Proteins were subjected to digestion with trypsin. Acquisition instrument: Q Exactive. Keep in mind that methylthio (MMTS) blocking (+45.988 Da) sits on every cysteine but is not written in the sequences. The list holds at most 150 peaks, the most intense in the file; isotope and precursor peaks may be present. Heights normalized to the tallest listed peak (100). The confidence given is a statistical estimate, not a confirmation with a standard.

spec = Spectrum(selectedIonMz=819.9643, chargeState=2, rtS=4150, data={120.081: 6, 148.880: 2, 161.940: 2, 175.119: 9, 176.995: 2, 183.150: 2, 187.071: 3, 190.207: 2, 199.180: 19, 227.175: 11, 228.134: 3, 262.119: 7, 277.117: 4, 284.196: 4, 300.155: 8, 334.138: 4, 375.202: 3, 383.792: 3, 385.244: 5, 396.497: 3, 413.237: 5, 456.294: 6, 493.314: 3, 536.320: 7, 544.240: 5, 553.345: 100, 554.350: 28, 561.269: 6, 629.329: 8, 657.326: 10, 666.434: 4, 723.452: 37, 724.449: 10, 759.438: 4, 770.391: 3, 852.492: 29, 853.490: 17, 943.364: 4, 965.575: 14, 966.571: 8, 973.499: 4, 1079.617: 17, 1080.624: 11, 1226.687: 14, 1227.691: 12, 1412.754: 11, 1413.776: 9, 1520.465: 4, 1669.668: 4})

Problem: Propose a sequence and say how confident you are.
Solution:
1. ILGEFNLEGIPPALR (confident, 99%)

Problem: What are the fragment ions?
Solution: 553.35 is y5, 723.45 is y7, 852.49 is y8, 554.35 is y5 iso1, 199.18 is a2, 1079.62 is y10, 853.49 is y8 iso1, 1226.69 is y11, 965.58 is y9, 1227.69 is y11 iso1, 1080.62 is y10 iso1, 1412.75 is y13, 227.18 is b2, 657.33 is b6-NH3, 724.45 is y7 iso1, 175.12 is y1, 966.57 is y9 iso1, 300.16 is int. LGE, 536.32 is y5-NH3, 262.12 is int. FN, 456.29 is y4, 120.08 is immonium F, 385.24 is a4, 413.24 is b4, 284.20 is b3, 334.14 is int. GEF, 973.50 is b9, 666.43 is y6, 277.12 is int. EF, 375.20 is int. FNL, 187.07 is int. GE, 228.13 is int. NL

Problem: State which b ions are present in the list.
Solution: b2, b3, b4 and b9.

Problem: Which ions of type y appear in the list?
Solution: y1, y4, y5, y6, y7, y8, y9, y10, y11 and y13.

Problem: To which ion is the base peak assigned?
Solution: m/z 553.345 is identified as y5, representing the last 5 residues (PPALR), charge 1+.